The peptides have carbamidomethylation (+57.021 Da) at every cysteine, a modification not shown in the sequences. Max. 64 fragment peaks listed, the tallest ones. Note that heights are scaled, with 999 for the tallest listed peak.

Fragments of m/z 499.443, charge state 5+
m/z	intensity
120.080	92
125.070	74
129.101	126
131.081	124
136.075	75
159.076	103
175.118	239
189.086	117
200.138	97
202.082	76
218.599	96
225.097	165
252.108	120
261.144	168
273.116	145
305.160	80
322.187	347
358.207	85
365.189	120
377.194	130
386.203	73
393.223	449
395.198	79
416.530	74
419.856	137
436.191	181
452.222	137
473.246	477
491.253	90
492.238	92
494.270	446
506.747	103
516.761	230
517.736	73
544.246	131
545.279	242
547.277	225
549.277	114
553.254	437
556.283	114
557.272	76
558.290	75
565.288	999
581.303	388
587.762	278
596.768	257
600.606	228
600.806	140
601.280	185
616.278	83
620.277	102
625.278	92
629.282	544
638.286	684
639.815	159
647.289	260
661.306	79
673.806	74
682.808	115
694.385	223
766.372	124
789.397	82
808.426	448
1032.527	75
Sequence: ASNIKDHHSDSTAPSHNLSTAFR
Certainty: 0.99
Share of listed intensity explained: 72%; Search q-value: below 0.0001; Protein match: FACT complex subunit spt-16 (spt-16, Q9N5R9); Species: Caenorhabditis elegans; Measured neutral mass: 2492.179 Da; Stretches of unproven order: A1-S2, K5-H8, S9-D10
Peak labels:
F immonium 120.080
a(2)+ 131.081
b(2)+ 159.076
y(1)+ 175.118
internal-ST 189.086
internal-SN 202.082
internal-HS 225.097
internal-HN 252.108
b(3)+ 273.116
y(2)-NH3+ 305.160
y(2)+ 322.187
a(4)+ 358.207
internal-HNL 365.189
y(10)+++ 377.194
b(4)+ 386.203
y(3)+ 393.223
internal-PSHN 436.191
b(8)++ 452.222
y(8)++ 473.246
y(4)+ 494.270
y(9)++ 516.761
b(10)-H2O++ 544.246
internal-PSHNL 549.277
b(10)++ 553.254
y(10)-H2O++ 556.283
y(10)++ 565.288
y(5)+ 581.303
b(11)-H2O++ 587.762
b(11)++ 596.768
b(17)+++ 600.606
y(11)++ 600.806
b(12)-H2O++ 638.286
b(12)++ 647.289
b(13)-H2O++ 673.806
b(13)++ 682.808
y(6)+ 694.385
y(7)+ 808.426

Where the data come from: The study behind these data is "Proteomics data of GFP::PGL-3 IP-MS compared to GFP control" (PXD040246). organism=Caenorhabditis elegans. The proteins had been digested by trypsin. Spectra were acquired by HCD fragmentation; the instrument was Orbitrap Exploris 480.